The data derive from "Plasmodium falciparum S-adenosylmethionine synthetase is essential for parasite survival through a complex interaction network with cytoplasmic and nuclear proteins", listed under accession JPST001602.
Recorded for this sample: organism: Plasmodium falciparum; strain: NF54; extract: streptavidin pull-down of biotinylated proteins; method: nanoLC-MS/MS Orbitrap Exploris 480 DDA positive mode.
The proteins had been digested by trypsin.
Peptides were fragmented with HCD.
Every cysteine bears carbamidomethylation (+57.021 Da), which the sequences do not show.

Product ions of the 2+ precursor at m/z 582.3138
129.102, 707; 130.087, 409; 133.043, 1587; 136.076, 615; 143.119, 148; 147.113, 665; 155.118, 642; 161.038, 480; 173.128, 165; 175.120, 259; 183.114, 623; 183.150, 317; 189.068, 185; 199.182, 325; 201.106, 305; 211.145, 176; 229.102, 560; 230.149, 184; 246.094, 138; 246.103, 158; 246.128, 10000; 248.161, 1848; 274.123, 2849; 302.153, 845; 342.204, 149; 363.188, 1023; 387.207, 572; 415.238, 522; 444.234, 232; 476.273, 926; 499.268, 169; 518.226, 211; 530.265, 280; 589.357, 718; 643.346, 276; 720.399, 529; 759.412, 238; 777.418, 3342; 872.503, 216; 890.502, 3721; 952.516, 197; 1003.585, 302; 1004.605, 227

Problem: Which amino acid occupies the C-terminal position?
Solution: Lysine, symbol K.

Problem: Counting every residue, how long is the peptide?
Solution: Residues: 10.

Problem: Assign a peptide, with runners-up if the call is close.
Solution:
#1 CLLGMLLDTK (99%)

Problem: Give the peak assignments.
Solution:
mz,ion
129.102,y1-H2O
130.087,y1-NH3
133.043,a1
147.113,y1
189.068,internal GM
230.149,y2-H2O
246.128,a2
248.161,y2
274.123,b2
302.153,internal LGM
342.204,internal LLD
363.188,y3
387.207,b3
415.238,internal LLGM
444.234,b4
476.273,y4
589.357,y5
720.399,y6
759.412,y7-H2O
777.418,y7
872.503,y8-H2O
890.502,y8
1003.585,y9

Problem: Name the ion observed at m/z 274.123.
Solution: Ion: b2. m/z: 274.123. Corresponds to the first 2 residues (CL), charge 1+.

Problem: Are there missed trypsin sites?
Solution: There are none.